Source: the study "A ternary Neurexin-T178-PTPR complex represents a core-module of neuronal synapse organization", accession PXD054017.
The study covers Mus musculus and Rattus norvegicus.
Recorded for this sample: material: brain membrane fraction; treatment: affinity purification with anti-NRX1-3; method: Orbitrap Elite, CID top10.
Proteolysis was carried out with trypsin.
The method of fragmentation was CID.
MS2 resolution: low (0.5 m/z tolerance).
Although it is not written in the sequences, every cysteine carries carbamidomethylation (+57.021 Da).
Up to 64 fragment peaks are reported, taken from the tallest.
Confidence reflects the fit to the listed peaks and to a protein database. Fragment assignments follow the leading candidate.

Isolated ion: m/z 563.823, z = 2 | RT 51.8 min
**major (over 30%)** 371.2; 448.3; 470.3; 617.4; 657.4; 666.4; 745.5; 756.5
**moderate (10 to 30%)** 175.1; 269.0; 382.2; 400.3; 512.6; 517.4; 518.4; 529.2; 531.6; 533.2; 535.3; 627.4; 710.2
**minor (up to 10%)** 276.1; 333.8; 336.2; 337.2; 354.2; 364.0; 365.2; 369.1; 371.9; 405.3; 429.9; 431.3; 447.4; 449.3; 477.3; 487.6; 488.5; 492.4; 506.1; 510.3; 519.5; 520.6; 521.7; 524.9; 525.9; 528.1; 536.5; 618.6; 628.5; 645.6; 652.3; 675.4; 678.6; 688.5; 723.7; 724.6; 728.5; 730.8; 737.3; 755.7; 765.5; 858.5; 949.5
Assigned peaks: nothing assigned
Proposed peptide: no confident match
Neutral mass: 1125.631 Da